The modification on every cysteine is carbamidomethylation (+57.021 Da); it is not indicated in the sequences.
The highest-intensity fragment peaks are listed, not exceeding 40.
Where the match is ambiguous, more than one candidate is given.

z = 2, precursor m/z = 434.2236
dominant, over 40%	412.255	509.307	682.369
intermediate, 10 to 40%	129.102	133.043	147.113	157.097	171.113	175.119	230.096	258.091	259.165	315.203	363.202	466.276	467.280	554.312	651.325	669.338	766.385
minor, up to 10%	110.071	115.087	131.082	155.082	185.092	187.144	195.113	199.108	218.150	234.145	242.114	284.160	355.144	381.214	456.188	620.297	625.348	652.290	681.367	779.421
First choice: TPCPPPAK
Conf.: confident
Could also be: none close
Calculated mass: 866.4320 Da | Error: +0.7 ppm | Backbone bonds with an ion: 7 of 7
Explained peaks: 147.113 y1 | 218.150 y2 | 315.203 y3 | 412.255 y4 | 509.307 y5 | 669.338 y6 | 766.385 y7 | 199.108 b2 | 456.188 b4 | 129.102 y1-H2O | 171.113 a2 | 195.113 int(PP) | 230.096 int(PC-CO) | 258.091 int(PC) | 355.144 int(PCP) | 363.202 int(PPPA) | 133.043 imm. C(cam)

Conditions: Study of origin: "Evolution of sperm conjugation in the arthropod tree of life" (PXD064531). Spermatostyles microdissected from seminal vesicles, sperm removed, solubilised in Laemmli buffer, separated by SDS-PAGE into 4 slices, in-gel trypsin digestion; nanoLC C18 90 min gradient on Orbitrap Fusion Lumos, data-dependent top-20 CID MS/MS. Experimental condition: organism: Cuerna striata; material: spermatostyles (pooled from several males); extract: SDS-PAGE gel slice, in-gel tryptic digest; fraction: gel slice 3. The proteins had been digested by trypsin. Instrument used: Orbitrap Fusion Lumos.